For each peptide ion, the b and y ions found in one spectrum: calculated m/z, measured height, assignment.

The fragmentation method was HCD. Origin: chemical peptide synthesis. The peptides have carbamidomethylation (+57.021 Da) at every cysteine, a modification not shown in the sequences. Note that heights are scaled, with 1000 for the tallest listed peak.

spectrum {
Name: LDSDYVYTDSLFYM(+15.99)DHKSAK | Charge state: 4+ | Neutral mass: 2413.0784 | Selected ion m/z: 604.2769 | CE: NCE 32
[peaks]
779.864 ... 1000 "y13 2+"
861.396 ... 856 "y14 2+"
729.330 ... 818 "y18 3+"
729.340 ... 818 "y12 2+"
594.241 ... 723 "b5"
671.827 ... 715 "y11 2+"
571.769 ... 664 "y9 2+"
693.309 ... 630 "b6"
229.118 ... 517 "b2"
995.461 ... 470 "y8"
570.336 ... 417 "y5"
431.177 ... 389 "b4"
305.182 ... 381 "y3"
832.398 ... 363 "y7"
498.234 ... 339 "y8 2+"
1142.530 ... 331 "y9"
628.311 ... 303 "y10 2+"
147.113 ... 240 "y1"
316.150 ... 232 "b3"
685.363 ... 203 "y6"
433.277 ... 182 "y4"
218.150 ... 141 "y2"
856.372 ... 50 "b7"
285.672 ... 48 "y5 2+"
}

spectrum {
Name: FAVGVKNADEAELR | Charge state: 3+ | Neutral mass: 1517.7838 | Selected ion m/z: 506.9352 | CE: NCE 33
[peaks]
219.113 ... 1000 "b2"
650.846 ... 873 "y12 2+"
917.432 ... 671 "y8"
523.267 ... 615 "y9 2+"
175.119 ... 548 "y1"
288.203 ... 508 "y2"
601.312 ... 490 "y11 2+"
803.389 ... 412 "y7"
686.365 ... 386 "y13 2+"
617.325 ... 330 "y5"
488.283 ... 276 "y4"
732.352 ... 252 "y6"
1045.527 ... 160 "y9"
417.246 ... 121 "y3"
474.271 ... 111 "b5"
}

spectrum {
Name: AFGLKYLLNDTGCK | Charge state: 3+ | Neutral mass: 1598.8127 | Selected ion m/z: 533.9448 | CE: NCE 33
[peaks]
694.282 ... 1000 "y6"
465.213 ... 786 "y4"
691.361 ... 630 "y12 2+"
793.461 ... 496 "b7"
580.240 ... 473 "y5"
807.367 ... 472 "y7"
1083.514 ... 457 "y9"
219.113 ... 449 "b2"
364.165 ... 429 "y3"
606.308 ... 410 "y10 2+"
920.451 ... 399 "y8"
680.377 ... 253 "b6"
147.113 ... 232 "y1"
764.895 ... 205 "y13 2+"
307.143 ... 189 "y2"
276.134 ... 188 "b3"
906.545 ... 99 "b8"
662.850 ... 74 "y11 2+"
389.218 ... 73 "b4"
517.313 ... 49 "b5"
404.187 ... 39 "y7 2+"
1211.609 ... 38 "y10"
347.645 ... 21 "y6 2+"
}

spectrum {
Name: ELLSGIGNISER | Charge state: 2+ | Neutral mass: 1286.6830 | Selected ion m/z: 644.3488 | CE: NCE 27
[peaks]
675.342 ... 1000 "y6"
932.480 ... 817 "y9"
243.134 ... 719 "b2"
845.448 ... 512 "y8"
1045.564 ... 283 "y10"
391.194 ... 208 "y3"
523.285 ... 195 "y10 2+"
788.426 ... 172 "y7"
356.218 ... 136 "b3"
618.321 ... 119 "y5"
500.271 ... 106 "b5"
466.743 ... 86 "y9 2+"
504.278 ... 80 "y4"
443.250 ... 53 "b4"
175.119 ... 52 "y1"
613.356 ... 49 "b6"
304.162 ... 35 "y2"
423.227 ... 24 "y8 2+"
394.717 ... 18 "y7 2+"
579.828 ... 12 "y11 2+"
897.504 ... 11 "b9"
784.420 ... 7 "b8"
670.377 ... 7 "b7"
1158.648 ... 2 "y11"
}

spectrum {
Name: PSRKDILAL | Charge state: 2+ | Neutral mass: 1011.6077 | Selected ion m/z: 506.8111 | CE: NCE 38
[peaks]
584.315 ... 1000 "b5"
697.399 ... 695 "b6"
349.203 ... 640 "b6 2+"
132.102 ... 468 "y1"
203.139 ... 366 "y2"
292.661 ... 365 "b5 2+"
810.483 ... 295 "b7"
405.745 ... 204 "b7 2+"
881.520 ... 126 "b8"
341.193 ... 81 "b3"
441.264 ... 69 "b8 2+"
915.562 ... 54 "y8"
469.288 ... 46 "b4"
}

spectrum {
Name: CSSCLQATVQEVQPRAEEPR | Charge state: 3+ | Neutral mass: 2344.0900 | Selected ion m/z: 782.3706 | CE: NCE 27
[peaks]
869.448 ... 1000 "y15 2+"
805.418 ... 844 "y14 2+"
769.900 ... 645 "y13 2+"
925.990 ... 618 "y16 2+"
248.070 ... 391 "b2"
1049.521 ... 362 "y18 2+"
1006.005 ... 317 "y17 2+"
272.172 ... 317 "y2"
719.376 ... 271 "y12 2+"
669.842 ... 136 "y11 2+"
491.757 ... 94 "y8 2+"
335.102 ... 93 "b3"
495.133 ... 82 "b4"
}

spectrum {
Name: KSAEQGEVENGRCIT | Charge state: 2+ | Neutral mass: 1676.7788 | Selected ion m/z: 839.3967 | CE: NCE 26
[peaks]
779.868 ... 1000 "b14 2+"
1134.521 ... 324 "y10"
720.346 ... 282 "y6"
948.457 ... 269 "y8"
849.388 ... 261 "y7"
723.326 ... 227 "b13 2+"
829.405 ... 198 "b8"
958.448 ... 187 "b9"
730.337 ... 180 "b7"
416.214 ... 175 "b4"
1262.579 ... 171 "y11"
606.303 ... 125 "y5"
643.310 ... 117 "b12 2+"
775.349 ... 116 "y14 2+"
544.273 ... 99 "b5"
}